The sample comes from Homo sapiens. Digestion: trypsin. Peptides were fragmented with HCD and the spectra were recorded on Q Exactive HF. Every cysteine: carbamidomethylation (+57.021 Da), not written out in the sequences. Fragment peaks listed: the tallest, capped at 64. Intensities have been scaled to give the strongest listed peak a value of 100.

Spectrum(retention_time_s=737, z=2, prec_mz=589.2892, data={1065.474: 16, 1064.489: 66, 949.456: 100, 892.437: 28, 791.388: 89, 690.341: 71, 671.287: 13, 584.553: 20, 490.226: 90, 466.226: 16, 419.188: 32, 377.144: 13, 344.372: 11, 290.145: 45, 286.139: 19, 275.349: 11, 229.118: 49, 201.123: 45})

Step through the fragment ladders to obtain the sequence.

Precursor m/z = 589.2892, charge = 2+, neutral mass = 1176.564 Da.

y ladder as read from the C-terminus, with water plus a proton (19.018) as the base:
y2 290.145: +271.127 = possibly D + R
y3 419.188: +129.043 = E
y4 490.226: +71.038 = A
y 690.341: +200.115 = possibly L/I + S, or T + V
y 791.388: +101.047 = T
y 892.437: +101.049 = T
y 949.456: +57.019 = G
y 1064.489: +115.033 = D
MH+ exceeds the last y ion by 113.08, corresponding to L/I

b ions, from the N-terminus, starting at a proton (1.007):
b2 229.118: +228.111 = possibly D + L/I, or E + V, or M + P
b3 286.139: +57.021 = G

That gives LDGTT[gap 200.115]AE[gap 271.127]; these steps do not settle the rest. L = Leu or Ile.

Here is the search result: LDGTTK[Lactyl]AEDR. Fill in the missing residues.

- K[Lactyl]: calculated 200.116, observed 200.115
- DR: calculated 271.128, observed 271.127
The peptide's calculated mass is 1176.562 Da.

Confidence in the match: 90%
Ion assignments: a2 201.12, b2 229.12, b3 286.14, y2 290.15, y3 419.19, y8-H2O^2 466.23, y4 490.23, y5 690.34, y6 791.39, y7 892.44, y8 949.46, y9 1064.49